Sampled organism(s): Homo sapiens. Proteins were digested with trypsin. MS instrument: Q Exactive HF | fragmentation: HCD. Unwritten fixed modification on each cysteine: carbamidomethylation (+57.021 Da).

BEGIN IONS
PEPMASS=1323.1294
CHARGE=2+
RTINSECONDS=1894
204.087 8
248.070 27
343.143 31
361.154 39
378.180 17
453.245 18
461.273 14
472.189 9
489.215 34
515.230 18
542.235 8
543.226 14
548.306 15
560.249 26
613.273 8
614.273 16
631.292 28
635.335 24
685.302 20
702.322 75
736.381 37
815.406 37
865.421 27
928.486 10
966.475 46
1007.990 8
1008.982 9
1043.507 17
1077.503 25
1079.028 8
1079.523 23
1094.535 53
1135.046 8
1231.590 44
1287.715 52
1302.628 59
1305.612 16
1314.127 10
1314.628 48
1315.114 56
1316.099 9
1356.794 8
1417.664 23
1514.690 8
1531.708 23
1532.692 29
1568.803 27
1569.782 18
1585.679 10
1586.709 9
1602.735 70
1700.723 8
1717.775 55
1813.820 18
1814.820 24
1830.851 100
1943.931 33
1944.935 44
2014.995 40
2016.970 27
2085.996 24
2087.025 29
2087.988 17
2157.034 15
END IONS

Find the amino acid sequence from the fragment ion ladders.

The neutral mass is 2644.244 Da for the 2+ precursor at m/z 1323.1294.

With water plus a proton (19.018) as the starting point, the y ladder from the C-terminus reads:
y 461.273: +442.255 = a gap, not read here
y 548.306: +87.033 = S
y 635.335: +87.029 = S
y 736.381: +101.046 = T
y 865.421: +129.040 = E
y 966.475: +101.054 = T
y 1094.535: +128.060 = Q
y 1231.590: +137.055 = H
y 1302.628: +71.038 = A
y 1417.664: +115.036 = D
y 1531.708: +114.044 = N
y 1602.735: +71.027 = A
y 1717.775: +115.040 = D
y 1830.851: +113.076 = L/I
y 1943.931: +113.080 = L/I
y 2085.996: +142.065 = perhaps A + A
y 2157.034: +71.038 = A
From the last y ion to the intact peptide (MH+): 488.22 = a gap, not read here

The b series goes from the N-terminus, and its starting value is a proton (1.007):
b2 248.070: +247.063 = a gap that could be C(+57.02) + S
b3 361.154: +113.084 = L/I
b4 489.215: +128.061 = Q
b5 560.249: +71.034 = A
b6 631.292: +71.043 = A
b7 702.322: +71.030 = A
b8 815.406: +113.084 = L/I
b9 928.486: +113.080 = L/I
b10 1043.507: +115.021 = D

Reading, N- to C-terminus: (247.063 Da)LQAAALLDANDAHQTETSS(442.255 Da) (unresolved stretches are given as masses). Any L could be I.

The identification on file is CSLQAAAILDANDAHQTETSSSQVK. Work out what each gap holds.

C[Carbamidomethyl]S weighs 247.063, for the gap of 247.063.
SQVK weighs 442.254, for the gap of 442.255.
Peptide mass: 2644.240 Da (calculated).

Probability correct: 0.99
What each peak is: 1830.851: y17, 702.322: b7, 1602.735: y15, 1302.628: y12, 1717.775: y16, 1094.535: y10, 1314.628: p-NH3^2+, 966.475: y9, 1231.590: y11, 1944.935: y18 M+1, 2014.995: y19, 361.154: b3, 815.406: b8, 736.381: y7, 489.215: b4, 1943.931: y18, 343.143: b3-H2O, 631.292: b6, 865.421: y8, 248.070: b2, 560.249: b5, 1077.503: y10-NH3, 1814.820: y17-NH3 M+1, 2085.996: y20, 635.335: y6, 1531.708: y14, 1417.664: y13, 685.302: b7-NH3, 1813.820: y17-NH3, 1043.507: b10, 2157.034: y21, 548.306: y5, 543.226: b5-NH3, 461.273: y4, 928.486: b9, 1314.127: p-H2O^2+, 1585.679: y15-NH3, 472.189: b4-NH3, 1007.990: y19^2+, 1079.028: y21^2+, 542.235: b5-H2O, 1514.690: y14-NH3, 1700.723: y16-NH3, 613.273: b6-H2O